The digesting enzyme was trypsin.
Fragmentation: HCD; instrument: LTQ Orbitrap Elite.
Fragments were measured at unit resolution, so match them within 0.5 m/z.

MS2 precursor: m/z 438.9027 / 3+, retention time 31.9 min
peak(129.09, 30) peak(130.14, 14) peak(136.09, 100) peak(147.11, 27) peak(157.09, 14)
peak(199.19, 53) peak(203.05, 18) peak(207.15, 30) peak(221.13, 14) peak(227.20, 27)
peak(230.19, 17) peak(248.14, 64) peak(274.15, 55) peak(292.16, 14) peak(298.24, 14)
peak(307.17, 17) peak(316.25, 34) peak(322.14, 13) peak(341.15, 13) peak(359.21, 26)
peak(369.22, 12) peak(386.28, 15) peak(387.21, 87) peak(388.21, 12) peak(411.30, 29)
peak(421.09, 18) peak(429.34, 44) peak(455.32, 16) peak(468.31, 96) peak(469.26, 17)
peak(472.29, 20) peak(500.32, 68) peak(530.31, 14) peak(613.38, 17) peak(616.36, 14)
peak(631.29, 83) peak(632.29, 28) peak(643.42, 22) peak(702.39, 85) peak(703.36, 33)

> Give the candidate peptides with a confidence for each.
{"IISDAIAYGYTK": "99%"}

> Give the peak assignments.
immonium Y: 136.09
y4: 468.31
y6: 702.39
y5: 631.29
b5: 500.32
y2: 248.14
a2: 199.19
b4: 429.34
y5++: 316.25
y6 isotope: 703.36
y1-H2O: 129.09
y3: 411.30
y5 isotope: 632.29
b2: 227.20
y1: 147.11
a5: 472.29
b6++: 307.17
b6: 613.38
y4 isotope: 469.26
y2-H2O: 230.19
b6-H2O++: 298.24

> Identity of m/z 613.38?
Identity of m/z 613.38: b6 - the first 6 residues (IISDAI), charge 1+.

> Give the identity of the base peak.
At m/z 136.09: immonium Y, corresponding to the immonium ion of tyrosine.